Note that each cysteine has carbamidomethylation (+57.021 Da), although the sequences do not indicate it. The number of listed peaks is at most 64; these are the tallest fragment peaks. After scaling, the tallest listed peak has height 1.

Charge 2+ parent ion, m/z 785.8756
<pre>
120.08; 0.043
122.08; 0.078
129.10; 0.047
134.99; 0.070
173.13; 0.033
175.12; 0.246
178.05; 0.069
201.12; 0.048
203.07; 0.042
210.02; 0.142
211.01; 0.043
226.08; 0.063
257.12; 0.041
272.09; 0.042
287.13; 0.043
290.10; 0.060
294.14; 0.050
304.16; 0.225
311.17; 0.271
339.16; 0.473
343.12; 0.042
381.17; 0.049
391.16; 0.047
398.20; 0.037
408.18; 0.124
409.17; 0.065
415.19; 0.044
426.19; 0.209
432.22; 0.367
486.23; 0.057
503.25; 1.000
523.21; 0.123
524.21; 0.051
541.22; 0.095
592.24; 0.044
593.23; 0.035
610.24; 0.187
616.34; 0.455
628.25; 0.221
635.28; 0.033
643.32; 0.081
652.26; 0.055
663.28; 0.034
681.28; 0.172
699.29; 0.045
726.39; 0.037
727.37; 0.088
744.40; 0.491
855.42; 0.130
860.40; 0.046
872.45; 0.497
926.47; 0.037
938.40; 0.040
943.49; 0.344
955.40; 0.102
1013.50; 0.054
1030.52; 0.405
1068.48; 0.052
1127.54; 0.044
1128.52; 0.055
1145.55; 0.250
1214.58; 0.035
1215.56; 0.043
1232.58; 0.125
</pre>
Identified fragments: 173.13 int(LS-CO), 175.12 y1, 201.12 int(LS), 203.07 int(SD), 226.08 b2, 257.12 int(QQ), 272.09 int(SDS-H2O), 287.13 y2-NH3, 290.10 int(SDS), 304.16 y2, 311.17 a3, 339.16 b3, 398.20 a4, 408.18 b4-H2O, 409.17 b4-NH3, 415.19 y3-NH3, 426.19 b4, 432.22 y3, 486.23 y4-NH3, 503.25 y4, 523.21 b5-H2O, 541.22 b5, 610.24 b6-H2O, 616.34 y5, 628.25 b6, 681.28 b7-H2O, 699.29 b7, 726.39 y6-H2O, 727.37 y6-NH3, 744.40 y6, 855.42 y7-NH3, 872.45 y7, 926.47 y8-NH3, 943.49 y8, 955.40 b9, 1013.50 y9-NH3, 1030.52 y9, 1068.48 b10, 1127.54 y10-H2O, 1128.52 y10-NH3, 1145.55 y10, 1214.58 y11-H2O, 1232.58 y11
Best hit: (-17.03)-QNLSDSAQQIAQER (prob. 99%)
Calculated monoisotopic mass: 1569.7383 Da
Intensity explained: 87%
Bond coverage: 12 of 13

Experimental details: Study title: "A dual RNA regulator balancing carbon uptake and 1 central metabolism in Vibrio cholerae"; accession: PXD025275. Sample origin: Vibrio cholerae O1 biovar El Tor str. N16961. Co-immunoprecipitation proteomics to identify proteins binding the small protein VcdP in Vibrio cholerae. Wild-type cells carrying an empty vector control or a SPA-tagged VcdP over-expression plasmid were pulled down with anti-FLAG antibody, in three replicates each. Digestion: trypsin. Acquisition: HCD on Q Exactive Plus.